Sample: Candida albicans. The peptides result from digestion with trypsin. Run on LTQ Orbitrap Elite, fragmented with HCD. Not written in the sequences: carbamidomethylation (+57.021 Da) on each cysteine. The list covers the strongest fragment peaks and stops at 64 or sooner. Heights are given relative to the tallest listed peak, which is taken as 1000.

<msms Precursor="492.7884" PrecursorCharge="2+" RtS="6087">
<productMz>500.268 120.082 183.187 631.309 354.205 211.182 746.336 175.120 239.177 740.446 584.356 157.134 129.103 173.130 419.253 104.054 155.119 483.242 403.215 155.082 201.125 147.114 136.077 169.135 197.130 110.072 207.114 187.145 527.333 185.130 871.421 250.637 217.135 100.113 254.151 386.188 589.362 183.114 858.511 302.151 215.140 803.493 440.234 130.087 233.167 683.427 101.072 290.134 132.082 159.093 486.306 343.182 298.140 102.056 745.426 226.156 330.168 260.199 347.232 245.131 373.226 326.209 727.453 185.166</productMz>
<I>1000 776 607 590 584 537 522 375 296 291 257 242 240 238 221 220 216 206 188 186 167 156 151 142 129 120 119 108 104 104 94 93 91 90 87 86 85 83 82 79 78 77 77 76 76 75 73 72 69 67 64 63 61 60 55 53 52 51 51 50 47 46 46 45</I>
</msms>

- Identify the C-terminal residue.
  Arginine, symbol R.

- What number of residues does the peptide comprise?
  A total of 10 residues.

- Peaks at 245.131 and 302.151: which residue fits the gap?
  The two peaks differ by 57.020; this matches glycine (G), residue mass 57.021.

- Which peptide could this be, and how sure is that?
  FPGVGPALAR
Reliability: near certain, 99%
Not ruled out: none found

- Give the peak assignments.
  175.120 is y1; 527.333 is y5; 584.356 is y6; 683.427 is y7; 740.446 is y8; 419.253 is y9²⁺; 245.131 is b2; 302.151 is b3; 440.234 is b5-H2O; 217.135 is a2; 254.151 is int(PGV); 120.082 is F immonium

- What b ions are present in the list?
  b2 and b3.

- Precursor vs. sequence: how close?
  The mass error is +7.1 ppm, as the calculated m/z is 492.7849.

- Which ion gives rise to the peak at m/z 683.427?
  At m/z 683.427 the ion is y7, which denotes the last 7 residues (VGPALAR), charge 1+.

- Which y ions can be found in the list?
  y1, y5, y6, y7, y8 and y9.